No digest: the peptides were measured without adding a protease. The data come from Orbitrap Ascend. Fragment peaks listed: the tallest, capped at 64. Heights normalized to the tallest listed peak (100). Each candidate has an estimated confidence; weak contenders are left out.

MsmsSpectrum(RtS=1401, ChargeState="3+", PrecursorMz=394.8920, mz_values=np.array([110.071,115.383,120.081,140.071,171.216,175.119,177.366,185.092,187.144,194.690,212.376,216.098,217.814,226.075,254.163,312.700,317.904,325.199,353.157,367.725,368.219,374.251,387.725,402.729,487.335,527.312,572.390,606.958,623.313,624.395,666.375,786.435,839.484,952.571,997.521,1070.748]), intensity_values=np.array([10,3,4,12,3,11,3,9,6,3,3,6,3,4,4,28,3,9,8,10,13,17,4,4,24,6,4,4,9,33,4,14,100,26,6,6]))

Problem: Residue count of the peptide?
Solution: It contains 10 residues.

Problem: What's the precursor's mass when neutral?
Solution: Result 1181.654 Da; calc: (m/z − 1.00728) × 3.

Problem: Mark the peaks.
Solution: {"110.071": "imm H", "175.119": "y1", "216.098": "internal-SQ", "312.700": "y5^2", "353.157": "internal-SQH", "368.219": "y6-NH3^2", "374.251": "y3", "487.335": "y4", "527.312": "y9^2", "624.395": "y5", "839.484": "y7", "952.571": "y8"}

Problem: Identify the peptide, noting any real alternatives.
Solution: ETISQHIAKR 99%